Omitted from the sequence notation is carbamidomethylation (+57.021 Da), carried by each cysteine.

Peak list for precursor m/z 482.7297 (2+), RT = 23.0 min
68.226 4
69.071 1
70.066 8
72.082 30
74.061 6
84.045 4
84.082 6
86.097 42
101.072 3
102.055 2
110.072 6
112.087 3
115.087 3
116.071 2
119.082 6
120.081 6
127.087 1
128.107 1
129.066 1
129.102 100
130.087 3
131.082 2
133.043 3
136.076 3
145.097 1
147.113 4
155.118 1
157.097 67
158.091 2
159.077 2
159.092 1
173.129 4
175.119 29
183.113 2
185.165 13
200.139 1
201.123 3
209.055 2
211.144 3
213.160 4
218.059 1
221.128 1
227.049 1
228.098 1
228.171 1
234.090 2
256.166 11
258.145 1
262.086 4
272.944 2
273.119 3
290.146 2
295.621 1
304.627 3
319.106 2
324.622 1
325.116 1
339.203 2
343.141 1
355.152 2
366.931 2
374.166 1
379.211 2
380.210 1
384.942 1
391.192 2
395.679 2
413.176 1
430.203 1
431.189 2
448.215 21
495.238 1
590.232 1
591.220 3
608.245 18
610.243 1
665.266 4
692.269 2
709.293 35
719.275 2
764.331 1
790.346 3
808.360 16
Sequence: [+43.0058]-IVTCGTDR, 99%
Modified residues: carbamylation on the N-terminus | Cleavages seen: 7 of 7 | Stretches of unproven order: none
Ion assignments:
| m/z | ion |
|---|---|
| 72.082 | immonium V |
| 74.061 | immonium T |
| 86.097 | immonium L/I |
| 112.087 | immonium R-17 |
| 129.102 | a1 |
| 131.082 | internal GT-28 |
| 133.043 | immonium C(cam) |
| 157.097 | b1 |
| 158.091 | y1-17 |
| 159.077 | internal GT |
| 173.129 | internal VT-28 |
| 175.119 | y1 |
| 183.113 | internal VT-18 |
| 201.123 | internal VT |
| 218.059 | internal CG |
| 228.171 | a2 |
| 234.090 | internal TC-28 |
| 256.166 | b2 |
| 262.086 | internal TC |
| 273.119 | y2-17 |
| 290.146 | y2 |
| 295.621 | y5-18^2 |
| 304.627 | y5^2 |
| 319.106 | internal TCG |
| 339.203 | b3-18 |
| 355.152 | y6^2 |
| 374.166 | y3-17 |
| 391.192 | y3 |
| 395.679 | y7-18^2 |
| 430.203 | y4-18 |
| 431.189 | y4-17 |
| 448.215 | y4 |
| 590.232 | y5-18 |
| 591.220 | y5-17 |
| 608.245 | y5 |
| 692.269 | y6-17 |
| 709.293 | y6 |
| 790.346 | b7 |
| 808.360 | y7 |

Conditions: Derived from Homo sapiens. Sample details: material: lung tissue; clinical group: lung squamous cell carcinoma tumor; method: label-free LC-MS/MS, Q Exactive, basic reversed-phase fractionation; fraction: bRPLC fraction 12. The digesting enzyme was trypsin. Acquired with HCD fragmentation.